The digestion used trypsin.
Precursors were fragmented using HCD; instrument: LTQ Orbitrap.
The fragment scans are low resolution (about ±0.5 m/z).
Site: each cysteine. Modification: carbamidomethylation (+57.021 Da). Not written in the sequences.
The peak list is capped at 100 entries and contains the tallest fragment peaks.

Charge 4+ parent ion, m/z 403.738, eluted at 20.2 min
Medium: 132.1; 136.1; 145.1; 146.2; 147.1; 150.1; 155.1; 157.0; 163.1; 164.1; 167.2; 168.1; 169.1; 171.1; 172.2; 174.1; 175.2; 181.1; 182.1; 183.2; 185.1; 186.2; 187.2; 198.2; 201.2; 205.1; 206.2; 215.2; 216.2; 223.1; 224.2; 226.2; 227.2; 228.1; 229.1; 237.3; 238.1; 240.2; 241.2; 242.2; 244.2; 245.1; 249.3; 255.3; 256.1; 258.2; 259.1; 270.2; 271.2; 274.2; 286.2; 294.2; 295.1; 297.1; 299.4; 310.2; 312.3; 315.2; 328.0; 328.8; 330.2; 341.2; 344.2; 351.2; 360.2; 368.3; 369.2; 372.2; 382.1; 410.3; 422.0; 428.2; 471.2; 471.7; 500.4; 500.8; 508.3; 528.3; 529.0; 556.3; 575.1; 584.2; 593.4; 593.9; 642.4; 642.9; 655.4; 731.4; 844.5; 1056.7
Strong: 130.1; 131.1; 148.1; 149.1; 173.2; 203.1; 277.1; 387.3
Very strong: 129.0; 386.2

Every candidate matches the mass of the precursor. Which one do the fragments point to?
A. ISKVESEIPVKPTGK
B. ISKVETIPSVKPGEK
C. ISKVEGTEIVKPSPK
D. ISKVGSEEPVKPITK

C fits best.

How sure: 99%
Fragment annotation: 147.1 is y1+, 244.2 is y2+, 556.3 is y5+, 655.4 is y6+, 528.3 is y10++, 642.4 is y12++, 201.2 is b2+, 844.5 is b8+, 1056.7 is b10+, 529.0 is b10++, 129.0 is y1-H2O+, 173.2 is a2+, 410.3 is b4-H2O+ or y4-H2O+, 428.2 is y4+ or b4+